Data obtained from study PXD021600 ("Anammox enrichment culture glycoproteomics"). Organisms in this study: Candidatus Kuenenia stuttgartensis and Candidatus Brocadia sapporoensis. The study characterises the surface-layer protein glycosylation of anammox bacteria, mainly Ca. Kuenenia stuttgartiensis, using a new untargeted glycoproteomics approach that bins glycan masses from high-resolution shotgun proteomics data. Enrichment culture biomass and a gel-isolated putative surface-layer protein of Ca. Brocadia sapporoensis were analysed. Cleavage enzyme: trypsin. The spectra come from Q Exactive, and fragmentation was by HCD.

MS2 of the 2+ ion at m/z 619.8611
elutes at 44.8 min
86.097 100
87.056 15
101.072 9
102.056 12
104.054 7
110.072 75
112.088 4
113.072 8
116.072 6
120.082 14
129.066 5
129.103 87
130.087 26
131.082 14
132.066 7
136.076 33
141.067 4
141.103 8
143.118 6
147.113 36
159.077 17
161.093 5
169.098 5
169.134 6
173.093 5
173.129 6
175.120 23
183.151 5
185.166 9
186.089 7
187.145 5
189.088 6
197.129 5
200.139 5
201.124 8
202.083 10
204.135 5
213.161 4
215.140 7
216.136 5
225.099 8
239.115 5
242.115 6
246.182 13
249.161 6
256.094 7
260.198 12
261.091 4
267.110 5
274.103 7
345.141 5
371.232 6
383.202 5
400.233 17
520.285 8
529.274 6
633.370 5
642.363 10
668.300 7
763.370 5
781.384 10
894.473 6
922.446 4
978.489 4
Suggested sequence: HSDINTLIVVK, probability 0.99
Molecular formula: C55H95N15O17; Calculated monoisotopic mass: 1237.7030 Da; Mass error: +3.7 ppm; Share of listed intensity explained: 49%; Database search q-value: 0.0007; Taxon: Kuenenia stuttgartiensis
Labelled peaks: 86.097 immonium L/I, 129.103 y(1)-H2O, 110.072 immonium H, 147.113 y(1), 130.087 y(1)-NH3, 87.056 immonium N, 246.182 y(2), 781.384 b(7), 225.099 b(2), 668.300 b(6), 894.473 b(8), 763.370 b(7)-H2O